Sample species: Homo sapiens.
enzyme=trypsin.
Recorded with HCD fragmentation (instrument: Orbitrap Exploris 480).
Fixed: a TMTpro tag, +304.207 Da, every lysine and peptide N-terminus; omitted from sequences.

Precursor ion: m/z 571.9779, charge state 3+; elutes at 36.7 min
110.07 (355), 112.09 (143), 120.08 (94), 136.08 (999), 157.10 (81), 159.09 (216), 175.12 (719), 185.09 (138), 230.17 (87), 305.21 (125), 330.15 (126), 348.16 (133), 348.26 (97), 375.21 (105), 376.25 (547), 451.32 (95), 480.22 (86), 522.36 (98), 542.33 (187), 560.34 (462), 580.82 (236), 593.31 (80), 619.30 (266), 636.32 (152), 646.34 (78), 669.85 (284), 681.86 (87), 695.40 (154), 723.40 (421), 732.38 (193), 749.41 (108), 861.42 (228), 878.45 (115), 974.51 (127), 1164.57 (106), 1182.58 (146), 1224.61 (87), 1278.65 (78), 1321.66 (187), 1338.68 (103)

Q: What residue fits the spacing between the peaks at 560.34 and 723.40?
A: The gap equals 163.06 and corresponds to tyrosine (Y), which has a residue mass of 163.06.

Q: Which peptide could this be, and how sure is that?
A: APSYLEISSMRR 99%

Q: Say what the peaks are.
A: imm. R-NH3 (112.09); imm. Y (136.08); int. PS-CO (157.10); y1 (175.12); int. PS (185.09); intact tag (305.21); int. PSY-H2O (330.15); int. PSY (348.16); a1 (348.26); y6²⁺ (375.21); b1 (376.25); b3-H2O (542.33); b3 (560.34); y5-NH3 (619.30); y5 (636.32); y11²⁺ (669.85); a4 (695.40); b4 (723.40); y6-NH3 (732.38); y6 (749.41); y7-NH3 (861.42); y7 (878.45); y8-NH3 (974.51); y10-NH3 (1224.61); y11-NH3 (1321.66); y11 (1338.68)

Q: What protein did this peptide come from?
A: General transcription factor II-I (GTF2I, P78347), residues 917 to 928.

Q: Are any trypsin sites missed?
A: Cleavage was missed after R11, for a total of 1.

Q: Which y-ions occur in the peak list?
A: y1, y5, y6, y7 and y11.

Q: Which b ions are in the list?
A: b1, b3 and b4.